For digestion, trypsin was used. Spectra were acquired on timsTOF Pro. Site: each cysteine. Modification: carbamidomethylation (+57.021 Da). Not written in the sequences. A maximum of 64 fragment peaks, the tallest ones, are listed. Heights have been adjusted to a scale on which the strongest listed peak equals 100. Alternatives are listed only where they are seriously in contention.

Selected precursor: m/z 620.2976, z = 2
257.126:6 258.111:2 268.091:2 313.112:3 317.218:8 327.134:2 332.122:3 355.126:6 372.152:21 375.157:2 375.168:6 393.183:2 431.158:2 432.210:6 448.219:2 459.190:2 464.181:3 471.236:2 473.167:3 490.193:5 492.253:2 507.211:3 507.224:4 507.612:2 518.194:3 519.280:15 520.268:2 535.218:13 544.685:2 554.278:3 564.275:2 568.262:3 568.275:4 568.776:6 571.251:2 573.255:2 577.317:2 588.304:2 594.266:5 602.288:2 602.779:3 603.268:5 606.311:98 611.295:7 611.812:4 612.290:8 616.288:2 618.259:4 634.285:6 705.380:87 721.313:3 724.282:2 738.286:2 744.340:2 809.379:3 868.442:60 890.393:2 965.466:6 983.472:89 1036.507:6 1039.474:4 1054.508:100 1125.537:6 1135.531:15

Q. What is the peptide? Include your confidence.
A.
1. NAADYVSSDGLK (prob. 99%)

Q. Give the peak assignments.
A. b3 (257.126) | int(AAD) (258.111) | y3 (317.218) | b4-NH3 (355.126) | b4 (372.152) | a5 (507.224) | b5-NH3 (518.194) | y5 (519.280) | b5 (535.218) | y11-H2O++ (554.278) | y6-H2O (588.304) | y6 (606.311) | precursor-H2O++ (611.295) | b6 (634.285) | y7 (705.380) | b7 (721.313) | y8 (868.442) | y9-H2O (965.466) | y9 (983.472) | y10-H2O (1036.507) | y10 (1054.508) | y11 (1125.537)

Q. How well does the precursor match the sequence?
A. +2.2 ppm, based on a calculated m/z of 620.2962.

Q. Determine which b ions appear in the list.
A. b3, b4, b5, b6 and b7.

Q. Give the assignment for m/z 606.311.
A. The identity of the m/z 606.311 peak is y6: the last 6 residues (SSDGLK), charge 1+.

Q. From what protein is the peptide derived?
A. glucan endo-1,3-beta-D-glucosidase (BOH78_2073, A0A099P1S1, Pichia kudriavzevii), residues 137 to 148.